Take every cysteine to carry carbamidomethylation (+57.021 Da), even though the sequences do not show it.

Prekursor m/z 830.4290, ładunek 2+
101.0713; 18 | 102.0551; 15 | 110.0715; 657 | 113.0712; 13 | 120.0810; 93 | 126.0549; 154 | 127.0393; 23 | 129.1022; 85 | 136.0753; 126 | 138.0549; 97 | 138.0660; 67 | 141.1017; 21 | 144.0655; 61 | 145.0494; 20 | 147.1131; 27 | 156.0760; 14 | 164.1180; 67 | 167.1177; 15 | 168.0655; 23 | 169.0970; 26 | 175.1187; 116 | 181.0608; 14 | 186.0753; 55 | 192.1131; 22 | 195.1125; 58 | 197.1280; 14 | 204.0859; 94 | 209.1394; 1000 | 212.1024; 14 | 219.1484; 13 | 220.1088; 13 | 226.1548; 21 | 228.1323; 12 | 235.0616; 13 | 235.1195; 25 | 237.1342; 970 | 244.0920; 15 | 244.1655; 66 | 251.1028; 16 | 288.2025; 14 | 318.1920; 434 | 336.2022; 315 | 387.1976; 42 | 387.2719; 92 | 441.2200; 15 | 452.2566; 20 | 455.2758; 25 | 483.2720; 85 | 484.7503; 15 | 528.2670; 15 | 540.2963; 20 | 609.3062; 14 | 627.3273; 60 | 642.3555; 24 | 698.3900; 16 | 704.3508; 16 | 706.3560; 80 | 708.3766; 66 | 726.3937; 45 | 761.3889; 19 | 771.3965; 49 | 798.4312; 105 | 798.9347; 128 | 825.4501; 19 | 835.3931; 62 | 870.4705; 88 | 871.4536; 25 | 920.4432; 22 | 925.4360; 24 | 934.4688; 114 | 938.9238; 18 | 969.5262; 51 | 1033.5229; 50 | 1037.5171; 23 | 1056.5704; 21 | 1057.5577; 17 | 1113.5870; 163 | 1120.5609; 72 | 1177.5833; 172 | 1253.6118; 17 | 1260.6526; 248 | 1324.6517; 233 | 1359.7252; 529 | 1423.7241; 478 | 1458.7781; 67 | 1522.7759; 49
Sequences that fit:
#1 HVVFGSVVEGM[Oxidation]DVIR (confidence 0.99)
PTMs: oxidation on M11; Molecular formula: C73H118N20O22S; Calculated mass: 1658.8450 Da; Precursor mass error: -1.0 ppm; Cleavages seen: 12 of 14; Neutral mass: 1658.843 Da; Residues the ladder does not order: G10-D12
Interpreted peaks:
a2: 209.1394
b2: 237.1342
imm. H: 110.0715
y13-CH4SO: 1359.7252
y13: 1423.7241
b3-H2O: 318.1920
b3: 336.2022
y12-CH4SO: 1260.6526
y12: 1324.6517
y11: 1177.5833
y11-CH4SO: 1113.5870
precursor-CH4SO++ isotope: 798.9347
y1: 175.1187
y8: 934.4688
precursor-CH4SO++: 798.4312
imm. F: 120.0810
y3: 387.2719
y8-CH4SO: 870.4705
b4: 483.2720
y6: 706.3560
y10: 1120.5609
b7-H2O: 708.3766
y7: 835.3931
b6: 627.3273
y9: 1033.5229
y14: 1522.7759
y7-CH4SO: 771.3965
b7: 726.3937
a4: 455.2758
y6-CH4SO: 642.3555
y10-CH4SO: 1056.5704
b5: 540.2963
b8: 825.4501
imm. E: 102.0551
b6-H2O: 609.3062
y2: 288.2025

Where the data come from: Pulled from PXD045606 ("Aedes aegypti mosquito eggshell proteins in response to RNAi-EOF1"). The sample was taken from Aedes aegypti aegypti. Conditions of this sample: material: eggshell from mature ovarian follicles; extract: 6 M guanidine hydrochloride extraction, gel band; time: 4 days after blood meal. Proteolytic enzyme: trypsin. Instrument used: Q Exactive Plus.